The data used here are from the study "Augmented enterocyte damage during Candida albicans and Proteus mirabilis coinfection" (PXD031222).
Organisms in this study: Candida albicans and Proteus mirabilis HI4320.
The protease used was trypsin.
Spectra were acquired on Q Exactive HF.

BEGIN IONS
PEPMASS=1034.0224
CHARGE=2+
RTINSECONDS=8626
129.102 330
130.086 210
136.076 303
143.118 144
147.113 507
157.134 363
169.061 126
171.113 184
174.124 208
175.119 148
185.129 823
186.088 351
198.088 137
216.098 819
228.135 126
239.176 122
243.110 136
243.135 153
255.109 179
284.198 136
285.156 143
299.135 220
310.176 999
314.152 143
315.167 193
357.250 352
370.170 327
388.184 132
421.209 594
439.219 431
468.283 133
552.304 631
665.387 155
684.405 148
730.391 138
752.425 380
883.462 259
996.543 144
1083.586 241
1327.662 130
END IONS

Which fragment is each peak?
- y1, 147.11
- y2, 310.18
- y3, 439.22
- y4, 552.30
- y5, 665.39
- y6, 752.43
- y7, 883.46
- y8, 996.54
- y9, 1083.59
- b2, 185.13
- b3, 284.20
- y1-H2O, 129.10
- y1-NH3, 130.09
- y3-H2O, 421.21
- a2, 157.13
- int. AV-CO, 143.12
- int. AV, 171.11
- int. GQ, 186.09
- int. SQ-H2O, 198.09
- int. SQ, 216.10
- int. AVG, 228.14
- int. QN, 243.11
- int. IE, 243.14
- int. VGQ, 285.16
- Imm-Y, 136.08

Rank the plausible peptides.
{"LAVGQGSQNESLMSIIEYK": "99%"}